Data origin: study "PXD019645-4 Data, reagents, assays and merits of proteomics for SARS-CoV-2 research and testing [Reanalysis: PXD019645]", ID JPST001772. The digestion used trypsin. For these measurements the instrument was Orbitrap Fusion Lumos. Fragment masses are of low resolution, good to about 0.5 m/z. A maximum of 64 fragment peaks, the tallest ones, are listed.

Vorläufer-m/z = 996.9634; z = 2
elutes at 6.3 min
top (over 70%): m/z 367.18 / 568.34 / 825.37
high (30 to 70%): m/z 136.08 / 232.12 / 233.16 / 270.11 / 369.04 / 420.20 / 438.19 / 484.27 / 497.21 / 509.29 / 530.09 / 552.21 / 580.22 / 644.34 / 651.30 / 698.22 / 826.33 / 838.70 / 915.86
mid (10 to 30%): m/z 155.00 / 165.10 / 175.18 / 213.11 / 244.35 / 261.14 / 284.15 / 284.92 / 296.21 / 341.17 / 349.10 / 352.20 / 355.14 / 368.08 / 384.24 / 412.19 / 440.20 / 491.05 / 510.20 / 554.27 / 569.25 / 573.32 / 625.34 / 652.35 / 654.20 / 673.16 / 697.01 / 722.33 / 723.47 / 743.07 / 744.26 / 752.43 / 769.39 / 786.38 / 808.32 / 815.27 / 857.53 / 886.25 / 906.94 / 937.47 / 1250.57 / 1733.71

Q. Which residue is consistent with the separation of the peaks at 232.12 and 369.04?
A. The peaks are 136.92 apart, matching histidine (H) with residue mass 137.06.

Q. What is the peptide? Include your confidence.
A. YPGPDAAAAAGPEGAEAGAHGR (near certain)

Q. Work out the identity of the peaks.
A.
175.18,y1+
232.12,y2+
233.16,a2+
261.14,b2+
352.20,y3-NH3+
369.04,y3+
440.20,y4+
497.21,y5+
530.09,b5+
568.34,y6+
569.25,y6+ isotope
573.32,a6+
644.34,a7+
654.20,b7-H2O+
697.01,y16++ or y7+
743.07,b8+
786.38,a9+
808.32,y9-NH3+
825.37,y9+
826.33,y9+ isotope
838.70,y19++
915.86,y21++
937.47,y10-NH3+
1250.57,y14+
1733.71,a20+

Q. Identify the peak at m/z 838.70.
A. Assignment for m/z 838.70: y19++, i.e. the last 19 residues (PDAAAAAGPEGAEAGAHGR), charge 2+.

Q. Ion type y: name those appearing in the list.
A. y1, y2, y3, y4, y5, y6, y9, y14, y19 and y21.

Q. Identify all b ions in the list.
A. b2, b5 and b8.

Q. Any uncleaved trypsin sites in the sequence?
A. No missed cleavages.